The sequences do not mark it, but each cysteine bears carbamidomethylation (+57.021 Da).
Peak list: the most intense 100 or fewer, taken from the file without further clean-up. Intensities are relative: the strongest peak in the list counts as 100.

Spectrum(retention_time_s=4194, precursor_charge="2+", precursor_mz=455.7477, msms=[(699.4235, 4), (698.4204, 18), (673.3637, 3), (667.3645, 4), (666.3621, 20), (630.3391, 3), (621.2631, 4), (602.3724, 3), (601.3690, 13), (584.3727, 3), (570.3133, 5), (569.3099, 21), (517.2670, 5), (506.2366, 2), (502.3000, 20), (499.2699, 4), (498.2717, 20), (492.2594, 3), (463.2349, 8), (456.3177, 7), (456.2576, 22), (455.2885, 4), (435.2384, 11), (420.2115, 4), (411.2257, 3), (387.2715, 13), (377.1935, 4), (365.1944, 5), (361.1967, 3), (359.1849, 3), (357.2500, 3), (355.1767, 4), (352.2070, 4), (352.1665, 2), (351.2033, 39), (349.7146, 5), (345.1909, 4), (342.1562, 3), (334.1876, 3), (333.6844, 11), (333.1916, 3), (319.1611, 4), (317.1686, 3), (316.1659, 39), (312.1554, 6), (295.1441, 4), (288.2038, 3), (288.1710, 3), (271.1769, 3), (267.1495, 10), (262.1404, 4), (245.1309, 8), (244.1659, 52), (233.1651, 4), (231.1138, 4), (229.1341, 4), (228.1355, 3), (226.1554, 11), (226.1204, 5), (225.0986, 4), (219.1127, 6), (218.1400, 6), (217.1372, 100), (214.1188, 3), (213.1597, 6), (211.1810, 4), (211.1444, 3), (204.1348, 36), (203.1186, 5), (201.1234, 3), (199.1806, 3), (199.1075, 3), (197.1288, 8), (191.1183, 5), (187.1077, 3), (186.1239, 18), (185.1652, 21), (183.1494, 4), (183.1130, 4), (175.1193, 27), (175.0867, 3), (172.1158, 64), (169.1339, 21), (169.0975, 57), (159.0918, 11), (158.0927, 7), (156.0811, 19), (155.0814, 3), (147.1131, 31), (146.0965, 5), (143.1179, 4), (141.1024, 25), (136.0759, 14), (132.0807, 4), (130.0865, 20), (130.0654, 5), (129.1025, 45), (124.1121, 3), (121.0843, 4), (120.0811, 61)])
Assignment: MLPAFFGK
Match confidence: confident, 99%
Mods: none | Theoretical neutral mass: 909.4782 Da | Intensity explained: 44% | Bond coverage: 6 of 7 | Protein match: Amino acid permease family protein (TDE_0074, Q73RL4) | Protein's organism: Treponema denticola
Peak identities: 120.0811 Imm-F; 121.0843 Imm-F M+1; 129.1025 y1-H2O; 130.0865 y1-NH3; 147.1131 y1; 186.1239 y2-H2O; 187.1077 y2-NH3; 204.1348 y2; 217.1372 a2; 218.1400 a2 M+1; 245.1309 b2; 316.1659 PAF internal; 317.1686 PAF internal M+1; 333.1916 y3-H2O; 333.6844 y6^2; 334.1876 y6^2 M+1; 351.2033 y3; 352.1665 FFG internal; 352.2070 y3 M+1; 463.2349 PAFF internal; 498.2717 y4; 569.3099 y5; 570.3133 y5 M+1; 666.3621 y6; 667.3645 y6 M+1

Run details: Sampled organism(s): Treponema denticola ATCC 35405. Experimental condition: strain: ATCC 35405. The protease here was trypsin. Precursors were fragmented using HCD; instrument: Q Exactive.